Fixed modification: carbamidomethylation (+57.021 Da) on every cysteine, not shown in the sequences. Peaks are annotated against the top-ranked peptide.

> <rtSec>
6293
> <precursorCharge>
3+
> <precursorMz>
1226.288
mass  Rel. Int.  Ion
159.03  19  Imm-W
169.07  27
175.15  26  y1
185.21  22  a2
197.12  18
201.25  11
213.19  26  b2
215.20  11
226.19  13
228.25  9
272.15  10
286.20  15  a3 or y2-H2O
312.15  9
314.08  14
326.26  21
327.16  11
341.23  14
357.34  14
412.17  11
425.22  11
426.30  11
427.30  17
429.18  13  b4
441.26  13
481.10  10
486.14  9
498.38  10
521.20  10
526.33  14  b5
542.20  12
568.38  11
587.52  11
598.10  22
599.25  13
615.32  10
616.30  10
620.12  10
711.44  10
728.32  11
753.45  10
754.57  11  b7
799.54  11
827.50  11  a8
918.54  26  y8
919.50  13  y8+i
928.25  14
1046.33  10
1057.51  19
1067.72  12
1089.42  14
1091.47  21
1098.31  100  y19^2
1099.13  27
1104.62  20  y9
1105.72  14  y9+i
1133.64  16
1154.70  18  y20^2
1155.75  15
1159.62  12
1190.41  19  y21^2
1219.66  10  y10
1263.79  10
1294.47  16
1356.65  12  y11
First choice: VLTDPVETGTATIAIPQDVQAEAHDWPVSLFAER
Confidence: highly likely
Modifications: none; Formula: C164H254N42O54; Explained intensity: 39%; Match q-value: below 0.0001; Species: Mycolicibacterium smegmatis; Residues whose order the peaks leave open: V1-L2, T3-D4, V6-E7, T8-I13, P16-A23, P27-E33

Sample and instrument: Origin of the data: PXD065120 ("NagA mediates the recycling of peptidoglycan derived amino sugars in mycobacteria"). This one is from Mycolicibacterium smegmatis. Sample details: material: whole cells; medium: Middlebrook 7H9; time: mid-exponential phase (OD600 0.8); genotype: nagA deletion mutant. Peptides were generated by digestion with trypsin. Instrument | Orbitrap Fusion. Fragment tolerance: 0.5 m/z.